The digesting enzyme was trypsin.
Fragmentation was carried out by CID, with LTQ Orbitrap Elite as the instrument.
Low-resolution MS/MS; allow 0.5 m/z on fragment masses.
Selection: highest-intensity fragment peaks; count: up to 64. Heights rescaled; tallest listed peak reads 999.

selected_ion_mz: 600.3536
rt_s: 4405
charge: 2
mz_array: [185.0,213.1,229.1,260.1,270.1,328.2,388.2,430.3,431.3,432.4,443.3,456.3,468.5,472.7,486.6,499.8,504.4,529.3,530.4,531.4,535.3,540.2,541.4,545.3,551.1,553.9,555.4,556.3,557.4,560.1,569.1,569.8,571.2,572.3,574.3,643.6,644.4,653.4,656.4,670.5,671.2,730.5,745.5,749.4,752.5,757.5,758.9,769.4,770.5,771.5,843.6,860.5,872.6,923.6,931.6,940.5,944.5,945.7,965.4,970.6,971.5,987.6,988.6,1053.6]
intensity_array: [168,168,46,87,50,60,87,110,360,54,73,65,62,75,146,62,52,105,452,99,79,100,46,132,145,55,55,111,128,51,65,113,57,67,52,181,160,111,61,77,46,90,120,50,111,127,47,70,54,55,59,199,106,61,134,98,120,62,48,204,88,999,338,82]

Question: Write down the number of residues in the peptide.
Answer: Residue count: 10.

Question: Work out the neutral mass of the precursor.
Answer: 1198.693 Da, i.e. (m/z − 1.00728) × 2.

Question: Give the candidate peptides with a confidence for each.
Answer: VIDDNLVK[Carbamyl]IK
Match confidence: very likely

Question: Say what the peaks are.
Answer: [(260.1, "y2"), (431.3, "y3"), (530.4, "y4"), (643.6, "y5"), (757.5, "y6"), (872.6, "y7"), (987.6, "y8"), (551.1, "y9++"), (213.1, "b2"), (328.2, "b3"), (443.3, "b4"), (557.4, "b5"), (670.5, "b6"), (769.4, "b7"), (940.5, "b8"), (1053.6, "b9"), (970.6, "y8-NH3"), (540.2, "b5-NH3"), (653.4, "b6-NH3"), (752.5, "b7-NH3"), (923.6, "b8-NH3"), (529.3, "a5"), (432.4, "y3 isotope"), (531.4, "y4 isotope"), (971.5, "y8-NH3 isotope"), (988.6, "y8 isotope")]